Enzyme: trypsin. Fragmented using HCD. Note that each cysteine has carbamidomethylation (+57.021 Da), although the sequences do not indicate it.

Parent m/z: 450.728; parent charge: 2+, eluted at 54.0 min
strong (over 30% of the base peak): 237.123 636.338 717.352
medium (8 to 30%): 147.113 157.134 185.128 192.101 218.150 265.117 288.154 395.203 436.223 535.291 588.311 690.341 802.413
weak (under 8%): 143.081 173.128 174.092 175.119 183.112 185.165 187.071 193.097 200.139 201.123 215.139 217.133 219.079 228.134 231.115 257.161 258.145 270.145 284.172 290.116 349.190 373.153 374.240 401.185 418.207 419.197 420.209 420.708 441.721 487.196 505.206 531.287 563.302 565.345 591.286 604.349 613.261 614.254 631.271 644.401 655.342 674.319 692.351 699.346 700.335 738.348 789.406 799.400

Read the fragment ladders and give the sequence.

Since the precursor at m/z 450.728 has charge 2+, its neutral mass is 899.441 Da.

y series, read from the C-terminus, starting from water plus a proton (19.018):
y1 147.113: +128.095 = K
y2 218.150: +71.037 = A
y3 349.190: +131.040 = M
y4 436.223: +87.033 = S
y5 535.291: +99.068 = V
y6 636.338: +101.047 = T
y7 799.400: +163.062 = Y
MH+ - last y ion: 101.05 = T

The spectrum matches TYTVSMAK, whose calculated mass is 899.442 Da.

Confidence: confident, 99%
Explained peaks:
y1 147.113
y2 218.150
y3 349.190
y4 436.223
y5 535.291
y6 636.338
y7 799.400
b2 265.117
y2-H2O 200.139
y2-NH3 201.123
y4-NH3 419.197
a2 237.123
p-H2O++ 441.721
internal SM 219.079
internal TVS-H2O 270.145
internal TVS 288.154
internal SMA 290.116